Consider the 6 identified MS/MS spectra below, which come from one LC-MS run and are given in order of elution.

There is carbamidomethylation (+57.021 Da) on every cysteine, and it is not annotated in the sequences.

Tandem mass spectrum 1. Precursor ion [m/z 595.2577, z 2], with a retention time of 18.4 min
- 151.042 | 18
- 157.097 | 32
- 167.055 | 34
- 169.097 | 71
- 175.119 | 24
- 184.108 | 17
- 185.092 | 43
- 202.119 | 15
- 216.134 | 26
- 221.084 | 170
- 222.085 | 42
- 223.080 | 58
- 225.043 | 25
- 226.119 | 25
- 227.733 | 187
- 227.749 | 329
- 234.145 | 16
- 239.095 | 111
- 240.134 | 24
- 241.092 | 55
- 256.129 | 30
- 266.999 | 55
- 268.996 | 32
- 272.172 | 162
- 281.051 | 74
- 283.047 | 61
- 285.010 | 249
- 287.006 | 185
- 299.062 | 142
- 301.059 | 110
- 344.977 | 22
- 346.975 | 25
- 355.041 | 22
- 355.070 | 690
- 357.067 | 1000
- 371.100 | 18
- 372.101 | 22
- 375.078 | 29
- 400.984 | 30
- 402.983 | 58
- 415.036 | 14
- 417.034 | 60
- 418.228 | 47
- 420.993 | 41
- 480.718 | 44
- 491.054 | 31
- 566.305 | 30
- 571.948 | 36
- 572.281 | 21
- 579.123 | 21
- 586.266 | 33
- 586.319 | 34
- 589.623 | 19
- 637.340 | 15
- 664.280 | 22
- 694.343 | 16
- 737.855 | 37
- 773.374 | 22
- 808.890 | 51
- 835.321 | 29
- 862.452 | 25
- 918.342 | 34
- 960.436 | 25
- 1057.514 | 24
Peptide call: SPAVCCQDPR
Confidence in the match: 0.90
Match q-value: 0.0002
Matched peaks: y1 = 175.12; y2 = 272.17; y6 = 835.32; b2 = 185.09; b3 = 256.13; b8 = 918.34; a2 = 157.10

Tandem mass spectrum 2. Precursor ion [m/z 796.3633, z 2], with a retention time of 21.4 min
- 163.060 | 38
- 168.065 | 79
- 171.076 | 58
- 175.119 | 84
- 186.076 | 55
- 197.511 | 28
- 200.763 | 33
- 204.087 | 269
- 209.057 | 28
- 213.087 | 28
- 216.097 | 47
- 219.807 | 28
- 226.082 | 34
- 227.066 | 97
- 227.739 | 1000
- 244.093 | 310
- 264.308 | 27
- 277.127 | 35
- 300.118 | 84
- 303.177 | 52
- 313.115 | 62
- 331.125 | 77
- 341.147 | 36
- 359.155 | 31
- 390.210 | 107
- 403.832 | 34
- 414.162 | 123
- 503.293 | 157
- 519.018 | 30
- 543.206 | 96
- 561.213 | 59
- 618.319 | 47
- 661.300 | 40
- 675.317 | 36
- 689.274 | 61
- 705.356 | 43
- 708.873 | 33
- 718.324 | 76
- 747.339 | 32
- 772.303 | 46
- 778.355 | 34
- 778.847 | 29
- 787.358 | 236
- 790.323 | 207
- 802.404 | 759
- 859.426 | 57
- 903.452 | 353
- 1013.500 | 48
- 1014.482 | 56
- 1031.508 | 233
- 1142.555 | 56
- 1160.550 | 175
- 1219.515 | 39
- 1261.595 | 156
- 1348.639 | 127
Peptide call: DQSTEQTPSDLSQR
Confidence in the match: 0.99
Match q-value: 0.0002
Matched peaks: y1 = 175.12; y2 = 303.18; y3 = 390.21; y4 = 503.29; y5 = 618.32; y6 = 705.36; y7 = 802.40; y8 = 903.45; y9 = 1031.51; y10 = 1160.55; y11 = 1261.60; y12 = 1348.64; b2 = 244.09; b3 = 331.13; b5 = 561.21; b6 = 689.27; b7 = 790.32; y9-H2O = 1013.50; y9-NH3 = 1014.48; y10-H2O = 1142.56; b2-H2O = 226.08; b2-NH3 = 227.07; b3-H2O = 313.12; b4-H2O = 414.16; b5-H2O = 543.21; b7-H2O = 772.30; a2 = 216.10; parent-H2O++ = 787.36; internal-PSD = 300.12; internal-TEQ-H2O = 341.15; internal-TEQ = 359.16

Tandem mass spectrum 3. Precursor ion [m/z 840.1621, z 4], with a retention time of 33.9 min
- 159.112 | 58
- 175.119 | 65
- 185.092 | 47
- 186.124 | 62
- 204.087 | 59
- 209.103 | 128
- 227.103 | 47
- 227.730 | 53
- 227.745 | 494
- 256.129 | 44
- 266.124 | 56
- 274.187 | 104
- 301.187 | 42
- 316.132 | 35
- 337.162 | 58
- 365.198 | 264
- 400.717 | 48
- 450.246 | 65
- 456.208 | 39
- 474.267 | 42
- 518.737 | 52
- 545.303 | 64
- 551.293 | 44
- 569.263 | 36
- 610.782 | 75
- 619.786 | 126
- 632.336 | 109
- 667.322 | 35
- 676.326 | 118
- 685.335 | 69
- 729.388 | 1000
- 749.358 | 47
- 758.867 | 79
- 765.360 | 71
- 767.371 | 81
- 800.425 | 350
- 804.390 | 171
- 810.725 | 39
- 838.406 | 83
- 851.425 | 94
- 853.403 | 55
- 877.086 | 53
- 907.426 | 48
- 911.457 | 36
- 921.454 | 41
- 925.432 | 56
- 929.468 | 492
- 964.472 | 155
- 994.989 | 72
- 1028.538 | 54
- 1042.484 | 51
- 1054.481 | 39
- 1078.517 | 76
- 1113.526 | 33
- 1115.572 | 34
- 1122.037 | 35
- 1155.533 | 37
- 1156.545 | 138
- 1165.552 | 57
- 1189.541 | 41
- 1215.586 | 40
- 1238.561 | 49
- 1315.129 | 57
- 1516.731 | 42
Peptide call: AHGALTSEASETTLFGKPEPMSSVEAPSAAEVR
Confidence in the match: 0.99
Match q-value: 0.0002
Matched peaks: y1 = 175.12; y2 = 274.19; y4 = 474.27; y5 = 545.30; y6 = 632.34; y7 = 729.39; y7++ = 365.20; y8 = 800.43; y8++ = 400.72; y9 = 929.47; y10 = 1028.54; y11 = 1115.57; y13++ = 667.32; y18++ = 921.45; y19++ = 994.99; b2 = 209.10; b3 = 266.12; b4 = 337.16; b5 = 450.25; b6 = 551.29; b8 = 767.37; b9 = 838.41; b10 = 925.43; b11 = 1054.48; b12 = 1155.53; b14++ = 685.34; b15 = 1516.73; b15++ = 758.87; b17++ = 851.43; b19++ = 964.47; b21++ = 1078.52; b22++ = 1122.04; b23++ = 1165.55; b25+++ = 853.40; b26++ = 1315.13; b26+++ = 877.09; y9-H2O = 911.46; b8-H2O = 749.36; b11-H2O++ = 518.74; b12-H2O++ = 569.26; b13-H2O = 1238.56; b13-H2O++ = 619.79; b14-H2O++ = 676.33; b22-NH3++ = 1113.53; b23-H2O++ = 1156.55; internal-PS = 185.09; internal-GK = 186.12; internal-PE = 227.10; internal-APS = 256.13; internal-PMS = 316.13; internal-PSAAE = 456.21

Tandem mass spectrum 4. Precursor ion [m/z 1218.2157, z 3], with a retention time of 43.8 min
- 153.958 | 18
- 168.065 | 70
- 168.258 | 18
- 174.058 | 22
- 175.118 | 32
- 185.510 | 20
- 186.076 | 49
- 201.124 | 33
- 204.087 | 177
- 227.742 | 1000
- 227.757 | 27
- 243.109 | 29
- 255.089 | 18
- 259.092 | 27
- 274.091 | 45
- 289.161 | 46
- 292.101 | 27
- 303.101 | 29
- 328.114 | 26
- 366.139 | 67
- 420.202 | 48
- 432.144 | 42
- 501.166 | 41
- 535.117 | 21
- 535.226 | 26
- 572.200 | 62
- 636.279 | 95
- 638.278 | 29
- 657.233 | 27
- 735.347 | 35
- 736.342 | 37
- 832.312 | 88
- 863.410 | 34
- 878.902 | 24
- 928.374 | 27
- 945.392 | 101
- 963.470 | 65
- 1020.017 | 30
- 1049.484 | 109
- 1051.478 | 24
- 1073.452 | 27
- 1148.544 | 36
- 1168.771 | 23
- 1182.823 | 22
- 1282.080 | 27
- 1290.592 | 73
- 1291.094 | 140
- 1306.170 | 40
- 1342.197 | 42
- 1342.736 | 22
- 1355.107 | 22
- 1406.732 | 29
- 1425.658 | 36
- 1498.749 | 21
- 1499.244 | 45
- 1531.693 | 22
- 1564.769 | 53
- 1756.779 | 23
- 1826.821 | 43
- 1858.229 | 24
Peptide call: (+42.01)-MEESANQLQPLSDNQVANSEGGYVWQVTDMNR
Confidence in the match: 0.99
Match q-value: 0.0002
Matched peaks: y1 = 175.12; y2 = 289.16; y3 = 420.20; y4 = 535.23; y5 = 636.28; y6 = 735.35; y7 = 863.41; y8 = 1049.48; y9 = 1148.54; y12 = 1425.66; y23++ = 1290.59; b1 = 174.06; b2 = 303.10; b3 = 432.14; b7 = 832.31; b8 = 945.39; b9 = 1073.45; b16 = 1826.82; y23-NH3++ = 1282.08; b4-H2O = 501.17; b5-H2O = 572.20; b8-NH3 = 928.37; y23++ 13C = 1291.09

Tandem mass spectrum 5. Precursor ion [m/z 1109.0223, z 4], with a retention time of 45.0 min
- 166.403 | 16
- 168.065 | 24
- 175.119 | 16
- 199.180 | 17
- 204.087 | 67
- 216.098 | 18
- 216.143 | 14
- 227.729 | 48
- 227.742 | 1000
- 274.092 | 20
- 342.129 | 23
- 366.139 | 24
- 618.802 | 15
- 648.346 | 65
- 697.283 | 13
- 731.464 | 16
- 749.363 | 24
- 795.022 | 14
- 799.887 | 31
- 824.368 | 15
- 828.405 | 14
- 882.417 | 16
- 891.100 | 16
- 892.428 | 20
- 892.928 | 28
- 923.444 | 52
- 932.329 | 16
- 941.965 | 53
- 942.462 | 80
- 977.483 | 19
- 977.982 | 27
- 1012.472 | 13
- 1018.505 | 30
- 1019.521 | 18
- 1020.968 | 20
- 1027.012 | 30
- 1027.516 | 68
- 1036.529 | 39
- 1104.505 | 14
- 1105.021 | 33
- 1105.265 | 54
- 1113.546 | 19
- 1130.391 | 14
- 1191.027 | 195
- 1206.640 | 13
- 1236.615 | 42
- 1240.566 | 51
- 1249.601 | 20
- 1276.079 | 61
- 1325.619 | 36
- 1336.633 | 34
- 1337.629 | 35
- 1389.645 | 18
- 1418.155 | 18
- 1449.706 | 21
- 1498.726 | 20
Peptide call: LLSEHEDVLAEFNTGQVAVPEDGSWMEISHTFTDYGPGVR
Confidence in the match: 0.90
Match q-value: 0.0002
Matched peaks: y1 = 175.12; y6 = 648.35; y11 = 1249.60; y12 = 1336.63; y13 = 1449.71; y21++ = 1191.03; y22++ = 1240.57; y23++ = 1276.08; y24++ = 1325.62; y25++ = 1389.65; y26++ = 1418.16; b7 = 824.37; b8 = 923.44; b9 = 1036.53; b11 = 1236.62; b11++ = 618.80; b13++ = 749.36; b14++ = 799.89; b15++ = 828.41; b16++ = 892.43; b17++ = 941.97; b18++ = 977.48; b19++ = 1027.01; b9-H2O = 1018.51; a2 = 199.18; parent-H2O++++ = 1104.51; internal-PED = 342.13; b16++ 13C = 892.93; b17++ 13C = 942.46; b18++ 13C = 977.98; b19++ 13C = 1027.52; y12 13C = 1337.63

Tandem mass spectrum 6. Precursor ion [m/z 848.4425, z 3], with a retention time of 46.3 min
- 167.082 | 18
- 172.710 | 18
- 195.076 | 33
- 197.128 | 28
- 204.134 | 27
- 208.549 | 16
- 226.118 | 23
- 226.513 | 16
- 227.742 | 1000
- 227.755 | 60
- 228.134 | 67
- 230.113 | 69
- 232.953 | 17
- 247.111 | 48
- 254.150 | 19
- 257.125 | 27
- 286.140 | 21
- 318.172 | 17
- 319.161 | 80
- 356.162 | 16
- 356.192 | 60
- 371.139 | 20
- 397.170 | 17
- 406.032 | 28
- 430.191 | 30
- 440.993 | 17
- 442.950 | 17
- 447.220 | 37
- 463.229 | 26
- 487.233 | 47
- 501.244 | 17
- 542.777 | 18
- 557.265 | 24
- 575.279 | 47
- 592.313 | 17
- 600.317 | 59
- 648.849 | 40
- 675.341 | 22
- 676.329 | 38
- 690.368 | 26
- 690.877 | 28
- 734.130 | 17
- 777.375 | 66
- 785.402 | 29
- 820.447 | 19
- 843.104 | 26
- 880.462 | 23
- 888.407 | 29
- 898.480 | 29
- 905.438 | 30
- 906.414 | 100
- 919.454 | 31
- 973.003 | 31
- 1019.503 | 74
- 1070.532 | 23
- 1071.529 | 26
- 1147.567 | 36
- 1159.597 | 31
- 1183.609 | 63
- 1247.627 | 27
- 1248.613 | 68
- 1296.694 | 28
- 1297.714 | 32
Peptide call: VQQMIGQIDGLITQLETTQQNGK
Confidence in the match: 0.99
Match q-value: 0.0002
Matched peaks: y2 = 204.13; y6 = 675.34; y8 = 905.44; y11 = 1247.63; b2 = 228.13; b3 = 356.19; b4 = 487.23; b5 = 600.32; b7 = 785.40; b8 = 898.48; b10 = 1070.53; b11 = 1183.61; b12 = 1296.69; y5-NH3 = 557.27; y8-NH3 = 888.41; y9-NH3++ = 501.24; b8-H2O = 880.46; internal-IDG = 286.14; b10 13C = 1071.53

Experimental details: Digest: trypsin. Ions fragmented via HCD.